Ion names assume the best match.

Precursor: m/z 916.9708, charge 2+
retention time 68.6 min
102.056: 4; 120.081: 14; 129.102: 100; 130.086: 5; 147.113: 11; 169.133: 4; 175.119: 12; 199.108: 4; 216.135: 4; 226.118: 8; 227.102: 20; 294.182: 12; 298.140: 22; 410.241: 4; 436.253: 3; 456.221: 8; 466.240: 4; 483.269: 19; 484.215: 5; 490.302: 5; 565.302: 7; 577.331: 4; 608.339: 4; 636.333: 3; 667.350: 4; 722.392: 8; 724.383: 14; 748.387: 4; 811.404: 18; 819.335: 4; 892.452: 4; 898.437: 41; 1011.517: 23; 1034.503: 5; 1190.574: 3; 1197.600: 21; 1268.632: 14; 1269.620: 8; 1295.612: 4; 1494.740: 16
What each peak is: {"175.119": "y1", "483.269": "y5", "667.350": "y7", "724.383": "y8", "811.404": "y9", "898.437": "y10", "1011.517": "y11", "1197.600": "y12", "1268.632": "y13", "1494.740": "y15", "436.253": "b4", "565.302": "b5", "636.333": "b6", "466.240": "y5-NH3", "608.339": "a6", "199.108": "int(PE-CO)", "227.102": "int(PE)", "298.140": "int(PEA)", "102.056": "imm(E)"}
Plausible peptides:
* [Gln->pyro-Glu]-QVKPEAWLSSGPSPGPGR [99%]
PTMs: cyclisation to pyroglutamate on the N-terminus; Molecular formula: C82H125N23O25; Precursor error: +2.9 ppm; Bonds covered: 11 of 17; Protein match: T-cell surface glycoprotein CD1b (CD1B, P29016); Protein positions: 202-219; Protein's organism: Homo sapiens; Neutral mass: 1831.927 Da; Residues the ladder does not order: Q1-K3, P12-S13, P14-G17

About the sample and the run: Source organism: Homo sapiens. Digested with trypsin. Peptides were fragmented with HCD.